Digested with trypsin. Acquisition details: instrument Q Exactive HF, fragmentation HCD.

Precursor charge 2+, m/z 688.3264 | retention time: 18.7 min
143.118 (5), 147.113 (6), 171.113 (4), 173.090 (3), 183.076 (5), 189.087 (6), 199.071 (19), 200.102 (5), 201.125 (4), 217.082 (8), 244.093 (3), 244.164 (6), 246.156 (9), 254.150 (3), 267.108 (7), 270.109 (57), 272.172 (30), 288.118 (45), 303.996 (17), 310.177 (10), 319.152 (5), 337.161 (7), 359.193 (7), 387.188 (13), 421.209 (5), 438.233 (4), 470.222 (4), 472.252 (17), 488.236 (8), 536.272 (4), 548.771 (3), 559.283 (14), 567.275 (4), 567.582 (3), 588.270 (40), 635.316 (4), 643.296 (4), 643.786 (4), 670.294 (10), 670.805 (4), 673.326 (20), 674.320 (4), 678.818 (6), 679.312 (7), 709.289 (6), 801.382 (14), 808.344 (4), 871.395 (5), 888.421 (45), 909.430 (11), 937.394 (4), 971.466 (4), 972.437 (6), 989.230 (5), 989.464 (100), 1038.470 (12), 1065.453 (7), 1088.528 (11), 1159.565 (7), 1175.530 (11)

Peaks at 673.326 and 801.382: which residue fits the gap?
The step is 128.056; glutamine (Q) has residue mass 128.059 and matches it.

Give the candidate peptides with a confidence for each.
1. DTAVTSQNSPEAR, 99%

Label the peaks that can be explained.
y_9 989.464, b_3-H2O 270.109, b_3 288.118, y_8 888.421, y_6 673.326, b_2-H2O 199.071, y_4 472.252, y_7 801.382, y_5 559.283, b_4 387.188, y_10 1088.528, y_2 246.156, b_5 488.236, b_2 217.082, y_6++ 337.161, y_11 1159.565, a_4 359.193, precursor-H2O++ 679.312, y_9-NH3 972.437, a_2 189.087, y_8-NH3 871.395, int(AV-CO) 143.118, b_5-H2O 470.222, int(AV) 171.113, int(VT) 201.125, y_9-H2O 971.466, int(TA) 173.090